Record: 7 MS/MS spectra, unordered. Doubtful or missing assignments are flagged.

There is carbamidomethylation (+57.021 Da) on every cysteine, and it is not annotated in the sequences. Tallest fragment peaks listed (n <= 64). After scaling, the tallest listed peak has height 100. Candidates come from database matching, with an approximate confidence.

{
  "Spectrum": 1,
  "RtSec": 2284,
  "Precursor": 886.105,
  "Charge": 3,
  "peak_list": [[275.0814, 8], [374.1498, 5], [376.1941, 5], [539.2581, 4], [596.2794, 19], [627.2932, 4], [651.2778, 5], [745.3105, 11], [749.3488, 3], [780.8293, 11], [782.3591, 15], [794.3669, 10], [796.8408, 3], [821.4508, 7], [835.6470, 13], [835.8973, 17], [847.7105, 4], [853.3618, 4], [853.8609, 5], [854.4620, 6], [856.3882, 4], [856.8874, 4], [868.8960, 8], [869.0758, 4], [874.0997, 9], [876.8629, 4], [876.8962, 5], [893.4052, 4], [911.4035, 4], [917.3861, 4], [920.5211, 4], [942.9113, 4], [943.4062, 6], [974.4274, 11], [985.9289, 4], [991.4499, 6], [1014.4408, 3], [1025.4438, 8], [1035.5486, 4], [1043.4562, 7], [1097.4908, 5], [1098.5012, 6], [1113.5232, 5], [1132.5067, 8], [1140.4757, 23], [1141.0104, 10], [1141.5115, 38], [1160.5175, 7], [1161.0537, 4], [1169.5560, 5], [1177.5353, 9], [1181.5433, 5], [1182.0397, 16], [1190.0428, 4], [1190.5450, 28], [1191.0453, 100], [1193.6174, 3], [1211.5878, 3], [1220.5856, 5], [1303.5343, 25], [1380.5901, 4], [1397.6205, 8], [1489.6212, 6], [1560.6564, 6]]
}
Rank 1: KSDEPIALTYDETGTDVNFGALTAK [fairly high]
Cleavages seen: 6 of 24
From protein: Probable malate:quinone oxidoreductase 1 (mqo1, P65421)
Protein's organism: Staphylococcus aureus
Neutral mass: 2655.293 Da
Ions assigned: y(8) at 821.4508, b(8) at 854.4620, b(16)++ at 868.8960, y(17)-NH3++ at 893.4052, y(9) at 920.5211, y(10) at 1035.5486, b(22)-NH3++ at 1161.0537, b(22)++ at 1169.5560, y(12) at 1193.6174

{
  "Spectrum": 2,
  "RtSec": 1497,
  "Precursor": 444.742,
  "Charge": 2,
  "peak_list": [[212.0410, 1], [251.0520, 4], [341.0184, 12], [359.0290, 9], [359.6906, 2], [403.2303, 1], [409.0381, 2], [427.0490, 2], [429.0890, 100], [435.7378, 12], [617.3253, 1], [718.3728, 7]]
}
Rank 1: GITDVDLR [fairly high]
Cleavages seen: 3 of 7
Neutral mass: 887.469 Da
Ions assigned: y(6)++ at 359.6906, y(3) at 403.2303, p-H2O++ at 435.7378, y(5) at 617.3253, y(6) at 718.3728

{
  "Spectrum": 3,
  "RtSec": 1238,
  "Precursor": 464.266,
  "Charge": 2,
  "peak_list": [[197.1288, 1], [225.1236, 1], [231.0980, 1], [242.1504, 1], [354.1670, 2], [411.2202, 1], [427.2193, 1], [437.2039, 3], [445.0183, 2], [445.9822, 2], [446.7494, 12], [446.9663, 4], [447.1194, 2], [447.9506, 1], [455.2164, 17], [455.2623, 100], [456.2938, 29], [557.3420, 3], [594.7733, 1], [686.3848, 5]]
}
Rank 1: QIETPLAR [fairly high]
Cleavages seen: 3 of 7
From protein: Chaperone protein ClpB (clpB, Q99VB5)
Protein's organism: Staphylococcus aureus
Neutral mass: 926.517 Da
Ions assigned: b(2)-NH3 at 225.1236, int. ET at 231.0980, b(2) at 242.1504, b(3)-NH3 at 354.1670, b(4)-NH3 at 455.2164, p-H2O++ at 455.2623, y(4) at 456.2938, y(5) at 557.3420, y(6) at 686.3848

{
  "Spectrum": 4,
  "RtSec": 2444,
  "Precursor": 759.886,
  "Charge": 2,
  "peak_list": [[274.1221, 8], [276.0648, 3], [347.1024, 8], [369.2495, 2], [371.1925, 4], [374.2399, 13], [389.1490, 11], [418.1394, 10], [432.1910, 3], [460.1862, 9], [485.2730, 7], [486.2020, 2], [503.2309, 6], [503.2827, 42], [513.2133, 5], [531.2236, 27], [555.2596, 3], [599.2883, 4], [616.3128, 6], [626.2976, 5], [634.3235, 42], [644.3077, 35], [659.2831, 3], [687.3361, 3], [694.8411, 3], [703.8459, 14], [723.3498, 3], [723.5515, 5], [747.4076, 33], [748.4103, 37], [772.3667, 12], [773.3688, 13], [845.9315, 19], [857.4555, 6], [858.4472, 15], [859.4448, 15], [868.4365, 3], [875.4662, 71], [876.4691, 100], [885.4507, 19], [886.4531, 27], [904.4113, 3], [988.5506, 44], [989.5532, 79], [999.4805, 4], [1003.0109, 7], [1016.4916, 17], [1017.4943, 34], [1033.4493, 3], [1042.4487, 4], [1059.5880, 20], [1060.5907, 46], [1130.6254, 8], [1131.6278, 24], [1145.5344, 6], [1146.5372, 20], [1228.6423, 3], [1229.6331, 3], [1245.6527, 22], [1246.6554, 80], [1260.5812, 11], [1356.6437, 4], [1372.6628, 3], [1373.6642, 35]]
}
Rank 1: ICDAAIQLMENIK [high]
Cleavages seen: 10 of 12
From protein: Pyruvate carboxylase (pycA, A0A0H3JRU9)
Protein's organism: Staphylococcus aureus
Neutral mass: 1517.757 Da
Ions assigned: b(2) at 274.1221, int. CD at 276.0648, int. CDA at 347.1024, int. DAAI at 371.1925, y(3) at 374.2399, b(3) at 389.1490, int. CDAA at 418.1394, a(4) at 432.1910, b(4) at 460.1862, y(4)-H2O at 485.2730, a(5) at 503.2309, y(4) at 503.2827, b(5)-H2O at 513.2133, b(5) at 531.2236, y(5)-H2O at 616.3128, b(6)-H2O at 626.2976, y(5) at 634.3235, b(6) at 644.3077, y(6) at 747.4076, b(7) at 772.3667, y(7)-H2O at 857.4555, y(7)-NH3 at 858.4472, y(7)-NH3 iso1 at 859.4448, y(7) at 875.4662, b(8) at 885.4507, y(8) at 988.5506, b(9) at 1016.4916, y(9) at 1059.5880, y(10) at 1130.6254, b(10) at 1145.5344, y(11) at 1245.6527, b(12) at 1372.6628

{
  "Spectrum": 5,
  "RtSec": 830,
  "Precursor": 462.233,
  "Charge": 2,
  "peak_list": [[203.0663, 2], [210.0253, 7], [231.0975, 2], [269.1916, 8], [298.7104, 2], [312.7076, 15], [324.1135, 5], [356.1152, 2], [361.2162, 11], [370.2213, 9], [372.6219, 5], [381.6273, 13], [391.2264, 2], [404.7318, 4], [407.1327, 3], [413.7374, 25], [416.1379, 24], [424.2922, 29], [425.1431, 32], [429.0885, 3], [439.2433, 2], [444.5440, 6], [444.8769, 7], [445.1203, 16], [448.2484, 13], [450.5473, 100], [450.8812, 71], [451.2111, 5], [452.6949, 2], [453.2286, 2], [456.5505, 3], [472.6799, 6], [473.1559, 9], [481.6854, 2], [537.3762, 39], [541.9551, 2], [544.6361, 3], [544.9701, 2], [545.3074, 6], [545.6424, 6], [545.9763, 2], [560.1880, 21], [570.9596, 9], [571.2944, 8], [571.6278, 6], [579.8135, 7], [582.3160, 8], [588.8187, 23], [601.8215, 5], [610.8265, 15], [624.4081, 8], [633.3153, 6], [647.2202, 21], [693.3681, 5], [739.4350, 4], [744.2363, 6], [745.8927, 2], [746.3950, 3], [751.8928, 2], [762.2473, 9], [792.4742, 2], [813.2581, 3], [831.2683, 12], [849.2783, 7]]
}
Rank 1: TEYLQNR [low]
Neutral mass: 922.451 Da
Ions assigned: b(2) at 231.0975, p-H2O++ at 453.2286, y(5) at 693.3681

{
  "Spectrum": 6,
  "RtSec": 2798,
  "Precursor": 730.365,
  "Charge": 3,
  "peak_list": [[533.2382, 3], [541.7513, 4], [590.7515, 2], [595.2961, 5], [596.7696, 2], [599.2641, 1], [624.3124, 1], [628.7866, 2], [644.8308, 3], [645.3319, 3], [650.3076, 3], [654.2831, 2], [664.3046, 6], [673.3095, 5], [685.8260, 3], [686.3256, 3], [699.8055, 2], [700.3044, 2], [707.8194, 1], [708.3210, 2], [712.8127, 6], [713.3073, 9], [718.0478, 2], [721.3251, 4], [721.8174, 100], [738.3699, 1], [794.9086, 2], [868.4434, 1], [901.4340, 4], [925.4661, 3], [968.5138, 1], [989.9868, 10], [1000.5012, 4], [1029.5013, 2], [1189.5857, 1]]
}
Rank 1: MAEDIDLIVPEVNEPTFTR [low]
Neutral mass: 2188.073 Da
Ions assigned: y(10)++ at 595.2961, y(11)++ at 644.8308, y(11)++ iso1 at 645.3319, b(8) at 901.4340, b(9) at 1000.5012, y(10) at 1189.5857

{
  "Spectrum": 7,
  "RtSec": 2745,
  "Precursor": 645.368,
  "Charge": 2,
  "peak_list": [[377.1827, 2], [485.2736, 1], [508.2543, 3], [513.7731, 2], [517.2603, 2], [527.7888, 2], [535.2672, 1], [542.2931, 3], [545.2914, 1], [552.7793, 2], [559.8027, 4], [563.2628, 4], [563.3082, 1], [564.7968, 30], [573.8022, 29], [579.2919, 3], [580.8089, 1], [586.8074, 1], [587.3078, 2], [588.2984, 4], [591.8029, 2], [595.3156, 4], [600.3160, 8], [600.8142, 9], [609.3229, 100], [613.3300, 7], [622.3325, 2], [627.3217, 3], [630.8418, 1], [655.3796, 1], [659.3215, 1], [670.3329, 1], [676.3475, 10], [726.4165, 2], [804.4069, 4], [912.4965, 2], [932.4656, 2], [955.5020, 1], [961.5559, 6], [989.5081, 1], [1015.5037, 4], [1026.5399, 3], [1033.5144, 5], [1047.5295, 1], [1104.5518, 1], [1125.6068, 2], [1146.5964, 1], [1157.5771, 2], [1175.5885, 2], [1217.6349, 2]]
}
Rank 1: TNIPFLINVMK [low]
Neutral mass: 1288.721 Da
Ions assigned: y(8) at 961.5559, b(10)-H2O at 1125.6068

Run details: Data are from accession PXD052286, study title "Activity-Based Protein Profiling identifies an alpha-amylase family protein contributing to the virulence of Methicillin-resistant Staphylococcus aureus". The sample originates from Staphylococcus aureus. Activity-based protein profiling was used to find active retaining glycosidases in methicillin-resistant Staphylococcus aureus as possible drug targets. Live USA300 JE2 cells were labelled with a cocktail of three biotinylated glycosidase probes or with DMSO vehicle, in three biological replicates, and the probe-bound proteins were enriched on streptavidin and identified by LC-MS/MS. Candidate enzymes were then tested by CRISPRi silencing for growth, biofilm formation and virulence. Peptides were generated by digestion with trypsin. Note that the data were acquired on LTQ Orbitrap with CID fragmentation.